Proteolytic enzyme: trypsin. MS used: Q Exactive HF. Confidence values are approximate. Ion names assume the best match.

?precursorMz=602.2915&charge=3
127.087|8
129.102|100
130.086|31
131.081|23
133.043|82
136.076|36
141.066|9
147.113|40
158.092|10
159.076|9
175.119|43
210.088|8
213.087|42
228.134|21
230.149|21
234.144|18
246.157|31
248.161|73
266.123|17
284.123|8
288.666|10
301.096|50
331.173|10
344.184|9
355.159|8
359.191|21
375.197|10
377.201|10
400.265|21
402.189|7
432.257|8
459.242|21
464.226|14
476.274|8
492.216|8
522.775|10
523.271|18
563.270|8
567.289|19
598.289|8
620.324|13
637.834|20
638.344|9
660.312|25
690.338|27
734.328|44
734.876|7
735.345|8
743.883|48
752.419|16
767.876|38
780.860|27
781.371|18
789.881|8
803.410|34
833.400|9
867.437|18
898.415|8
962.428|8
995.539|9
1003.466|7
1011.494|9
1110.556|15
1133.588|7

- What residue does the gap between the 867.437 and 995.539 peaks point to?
  The observed gap, 128.102, agrees with the residue mass of lysine (K), 128.095.

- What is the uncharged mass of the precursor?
  By the relation M = (m/z − 1.00728) × 3, M is 1803.853 Da.

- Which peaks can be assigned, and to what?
  147.113 = y(1) +K, 248.161 = y(2) +T, 377.201 = y(3) +E, 476.274 = y(4) +V, 752.419 = y(6) +YI, 867.437 = y(7) +D, 995.539 = y(8) +K, 637.834 = y(11)²⁺ +AAH, 743.883 = y(13)²⁺ +PD, 159.076 = b(2) +AS, 129.102 = y(1)-H2O, 130.086 = y(1)-NH3, 230.149 = y(2)-H2O, 359.191 = y(3)-H2O, 459.242 = y(4)-NH3, 734.876 = y(13)-H2O²⁺, 141.066 = b(2)-H2O, 301.096 = b(3)-H2O, 131.081 = a(2), 284.123 = internal PDA, 355.159 = internal PDAA, 492.216 = internal PDAAH, 133.043 = imm. C(cam), 136.076 = imm. Y

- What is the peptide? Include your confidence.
  ASC[+57.0215]PDAAHKDYIVETK (0.99)

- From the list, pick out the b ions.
  b2.

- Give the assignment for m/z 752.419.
  The peak at m/z 752.419 belongs to y(6), i.e. the last 6 residues (YIVETK), charge 1+.

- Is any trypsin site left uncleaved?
  After K9; 1 in total.

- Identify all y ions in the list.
  y1, y2, y3, y4, y6, y7, y8, y11 and y13.